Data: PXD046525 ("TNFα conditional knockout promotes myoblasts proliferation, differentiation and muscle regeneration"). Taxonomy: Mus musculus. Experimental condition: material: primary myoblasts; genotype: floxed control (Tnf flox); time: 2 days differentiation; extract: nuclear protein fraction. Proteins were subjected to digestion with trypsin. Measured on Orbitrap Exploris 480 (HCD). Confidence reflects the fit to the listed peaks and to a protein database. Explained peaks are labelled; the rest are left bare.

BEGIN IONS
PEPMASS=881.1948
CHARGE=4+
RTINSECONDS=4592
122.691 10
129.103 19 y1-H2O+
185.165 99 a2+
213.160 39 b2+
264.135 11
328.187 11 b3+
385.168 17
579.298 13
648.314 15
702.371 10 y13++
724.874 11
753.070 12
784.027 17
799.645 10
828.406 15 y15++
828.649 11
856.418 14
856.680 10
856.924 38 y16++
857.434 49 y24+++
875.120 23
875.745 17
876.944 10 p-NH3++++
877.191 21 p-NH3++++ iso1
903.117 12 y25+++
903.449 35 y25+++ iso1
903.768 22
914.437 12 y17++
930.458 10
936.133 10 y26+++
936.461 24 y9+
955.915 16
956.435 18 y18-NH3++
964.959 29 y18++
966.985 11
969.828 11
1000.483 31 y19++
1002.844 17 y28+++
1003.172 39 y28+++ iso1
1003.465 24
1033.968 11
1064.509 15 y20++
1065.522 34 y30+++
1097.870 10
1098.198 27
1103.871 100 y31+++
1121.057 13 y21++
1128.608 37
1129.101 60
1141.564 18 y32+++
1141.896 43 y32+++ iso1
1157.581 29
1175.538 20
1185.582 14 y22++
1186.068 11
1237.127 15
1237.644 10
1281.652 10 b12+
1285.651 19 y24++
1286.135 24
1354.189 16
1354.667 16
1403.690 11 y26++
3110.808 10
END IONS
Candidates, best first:
* VLDGMTVVHSIELQATDGHDRPLTDCTIVNSGK [very strong, 99%]
Elemental formula: C148H245N43O52S2
Intensity explained: 59%
Neutral mass: 3520.750 Da
Order not fixed by the main ion series: G4-M5, T6-V7, S10-I11, H19-D20, R21-T24, D25-K33